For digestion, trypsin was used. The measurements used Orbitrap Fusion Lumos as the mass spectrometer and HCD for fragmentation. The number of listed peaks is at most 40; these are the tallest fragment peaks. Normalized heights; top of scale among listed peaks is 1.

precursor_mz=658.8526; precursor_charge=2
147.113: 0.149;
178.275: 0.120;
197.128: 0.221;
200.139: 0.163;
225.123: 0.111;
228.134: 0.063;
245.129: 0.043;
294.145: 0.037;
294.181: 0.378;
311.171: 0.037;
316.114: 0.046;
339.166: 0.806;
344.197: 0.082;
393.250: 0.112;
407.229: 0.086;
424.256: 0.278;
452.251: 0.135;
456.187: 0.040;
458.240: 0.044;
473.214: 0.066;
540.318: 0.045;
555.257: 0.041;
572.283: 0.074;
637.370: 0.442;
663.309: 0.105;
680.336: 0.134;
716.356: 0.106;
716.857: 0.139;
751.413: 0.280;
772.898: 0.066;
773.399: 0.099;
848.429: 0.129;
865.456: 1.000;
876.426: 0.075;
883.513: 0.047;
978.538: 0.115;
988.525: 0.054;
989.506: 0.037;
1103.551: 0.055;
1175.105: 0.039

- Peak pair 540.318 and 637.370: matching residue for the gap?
  That is a gap of 97.052, so it matches proline (P) (residue mass 97.053).

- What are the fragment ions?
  [(147.113, "y1 +K"), (294.181, "y2 +F"), (393.250, "y3 +V"), (540.318, "y4 +F"), (637.370, "y5 +P"), (751.413, "y6 +N"), (865.456, "y7 +N"), (978.538, "y8 +I"), (225.123, "b2 +[Gln->pyro-Glu]-QI"), (339.166, "b3 +N"), (452.251, "b4 +I"), (680.336, "b6 +NN"), (848.429, "y7-NH3"), (663.309, "b6-NH3"), (197.128, "a2"), (311.171, "a3"), (424.256, "a4"), (200.139, "int IN-CO"), (228.134, "int IN"), (245.129, "int PF"), (344.197, "int PFV"), (458.240, "int NPFV"), (473.214, "int NNPF")]

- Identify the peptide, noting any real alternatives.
  [Gln->pyro-Glu]-QININNPFVFK
How sure: confident

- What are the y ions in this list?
  y1, y2, y3, y4, y5, y6, y7 and y8.

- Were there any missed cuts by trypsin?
  No missed sites.